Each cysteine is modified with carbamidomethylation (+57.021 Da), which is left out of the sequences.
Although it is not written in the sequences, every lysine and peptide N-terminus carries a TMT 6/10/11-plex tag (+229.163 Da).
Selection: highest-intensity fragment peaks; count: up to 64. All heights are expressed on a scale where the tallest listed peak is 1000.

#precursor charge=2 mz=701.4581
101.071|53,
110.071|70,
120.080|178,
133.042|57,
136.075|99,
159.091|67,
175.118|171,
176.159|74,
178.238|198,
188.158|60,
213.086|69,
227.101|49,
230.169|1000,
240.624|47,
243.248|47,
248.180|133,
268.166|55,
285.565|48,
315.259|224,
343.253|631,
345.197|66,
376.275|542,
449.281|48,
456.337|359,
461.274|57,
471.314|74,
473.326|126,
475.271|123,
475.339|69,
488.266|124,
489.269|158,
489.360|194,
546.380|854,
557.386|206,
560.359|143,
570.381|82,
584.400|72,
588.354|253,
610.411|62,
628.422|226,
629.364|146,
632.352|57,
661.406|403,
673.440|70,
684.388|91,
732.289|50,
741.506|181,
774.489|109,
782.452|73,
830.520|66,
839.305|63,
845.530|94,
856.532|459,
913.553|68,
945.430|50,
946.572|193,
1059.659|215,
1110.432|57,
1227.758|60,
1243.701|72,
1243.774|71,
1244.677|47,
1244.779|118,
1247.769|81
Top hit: IITAIN(+0.98)GIK - 99%
Mods: deamidation on N6 | Elemental formula: C59[13C]8H118N12[15N]2O17 | Matched intensity: 60% | Protein's organism: Felis catus | Measured neutral mass: 1400.902 Da | Residues the ladder does not order: none
Fragment ions: 376.275 [y1 +K] | 489.360 [y2 +I] | 546.380 [y3 +G] | 661.406 [y4 +N(+0.98)] | 774.489 [y5 +I] | 845.530 [y6 +A] | 946.572 [y7 +T] | 1059.659 [y8 +I] | 343.253 [b1 +I] | 456.337 [b2 +I] | 557.386 [b3 +T] | 628.422 [b4 +A] | 741.506 [b5 +I] | 856.532 [b6 +N(+0.98)] | 913.553 [b7 +G] | 610.411 [b4-H2O] | 315.259 [a1] | 230.169 [whole tag]

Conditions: Organism: Felis catus. Sample conditions: material: kidney cortex. Proteins were proteolysed with trypsin. Data acquired on Orbitrap Fusion Lumos.